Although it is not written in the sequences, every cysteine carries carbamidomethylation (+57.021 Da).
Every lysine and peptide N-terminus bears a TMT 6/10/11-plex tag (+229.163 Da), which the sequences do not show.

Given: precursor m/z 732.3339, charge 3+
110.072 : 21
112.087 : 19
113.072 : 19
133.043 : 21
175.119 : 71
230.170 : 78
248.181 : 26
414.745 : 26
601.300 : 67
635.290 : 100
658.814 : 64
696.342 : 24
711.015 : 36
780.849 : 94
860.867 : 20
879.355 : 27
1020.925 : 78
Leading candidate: SLNQREEDDEDCVNSR [90%]
Monoisotopic mass: 2193.9759 Da
Precursor error: +1.8 ppm
Explained intensity: 74%
Bond coverage: 6 of 15
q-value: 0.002
Protein: Alpha-2-macroglobulin (A2M, A0ABI7YCN6)
Location: 622-637
Taxon: Felis catus
Measured neutral mass: 2193.980 Da
Specificity: one end was not made by the enzyme
Fragment annotation:
- 112.087: imm. R-17
- 133.043: imm. C(cam)
- 175.119: y(1)
- 230.170: tag ion
- 414.745: b(5)^2
- 601.300: b(8)^2
- 635.290: y(5)
- 658.814: b(9)^2
- 780.849: b(11)^2
- 860.867: b(12)^2
- 879.355: y(7)

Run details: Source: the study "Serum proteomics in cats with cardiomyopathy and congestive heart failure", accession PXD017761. Sampled organism(s): Felis catus. The sample: material: serum. The protease here was trypsin. Instrument used: Q Exactive.